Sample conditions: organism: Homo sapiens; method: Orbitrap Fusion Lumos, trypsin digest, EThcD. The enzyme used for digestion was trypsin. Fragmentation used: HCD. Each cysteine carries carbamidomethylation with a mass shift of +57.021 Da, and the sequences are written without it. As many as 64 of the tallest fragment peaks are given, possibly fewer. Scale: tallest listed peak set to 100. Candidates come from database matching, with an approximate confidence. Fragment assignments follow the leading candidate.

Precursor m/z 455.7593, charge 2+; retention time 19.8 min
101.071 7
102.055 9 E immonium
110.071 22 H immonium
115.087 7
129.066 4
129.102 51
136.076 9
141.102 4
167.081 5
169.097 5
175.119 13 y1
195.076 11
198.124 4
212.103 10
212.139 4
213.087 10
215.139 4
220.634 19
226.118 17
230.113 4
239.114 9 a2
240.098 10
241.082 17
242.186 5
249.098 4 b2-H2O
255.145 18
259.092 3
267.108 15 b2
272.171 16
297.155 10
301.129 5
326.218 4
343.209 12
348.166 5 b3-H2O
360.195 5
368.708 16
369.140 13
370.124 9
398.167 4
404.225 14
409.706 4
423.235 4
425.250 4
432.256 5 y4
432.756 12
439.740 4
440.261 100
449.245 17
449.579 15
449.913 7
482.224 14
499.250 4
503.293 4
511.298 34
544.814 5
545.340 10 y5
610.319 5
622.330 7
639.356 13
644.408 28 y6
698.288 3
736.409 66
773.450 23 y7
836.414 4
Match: HEVISIGR (almost certain)
Mods: none
Elemental formula: C39H67N13O12
Calculated mass: 909.5032 Da
Share of listed intensity explained: 18%
Probable co-eluting peptide: QEELKPQAPAPR [z=3] - y2 272.171, y3 343.209, y4 440.261, y5 511.298, y6 639.356, y7 736.409